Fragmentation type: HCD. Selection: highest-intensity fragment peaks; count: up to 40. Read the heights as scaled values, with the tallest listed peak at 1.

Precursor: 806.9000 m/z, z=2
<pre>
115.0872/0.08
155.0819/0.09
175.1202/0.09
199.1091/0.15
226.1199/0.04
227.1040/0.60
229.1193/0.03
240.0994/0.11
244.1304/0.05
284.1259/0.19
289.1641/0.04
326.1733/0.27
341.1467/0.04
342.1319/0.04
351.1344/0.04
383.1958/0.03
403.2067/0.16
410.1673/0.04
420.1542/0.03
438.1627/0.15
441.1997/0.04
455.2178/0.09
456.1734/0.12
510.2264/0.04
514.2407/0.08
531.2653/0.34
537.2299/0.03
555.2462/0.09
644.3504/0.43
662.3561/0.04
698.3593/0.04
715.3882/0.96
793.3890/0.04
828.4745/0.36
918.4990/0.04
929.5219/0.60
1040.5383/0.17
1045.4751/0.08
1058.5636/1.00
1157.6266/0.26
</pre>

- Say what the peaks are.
  155.0819	int GP
175.1202	y1
199.1091	int PE-CO
227.1040	int PE
229.1193	int EV
284.1259	int GPE
289.1641	y2
326.1733	int PEV
341.1467	int GGPE
383.1958	int GPEV
403.2067	y3
438.1627	b5-H2O
455.2178	int PEVE
456.1734	b5
514.2407	y4-NH3
531.2653	y4
537.2299	b6-H2O
555.2462	b6
644.3504	y5
698.3593	y6-NH3
715.3882	y6
828.4745	y7
929.5219	y8
1058.5636	y9
1157.6266	y10

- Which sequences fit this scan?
  1. DGGPEVETIALQNNR, probability 0.99

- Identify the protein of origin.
  SURP and G-patch domain-containing protein 1 (SUGP1, Q8IWZ8), residues 276 to 290.

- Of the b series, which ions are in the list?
  b5 and b6.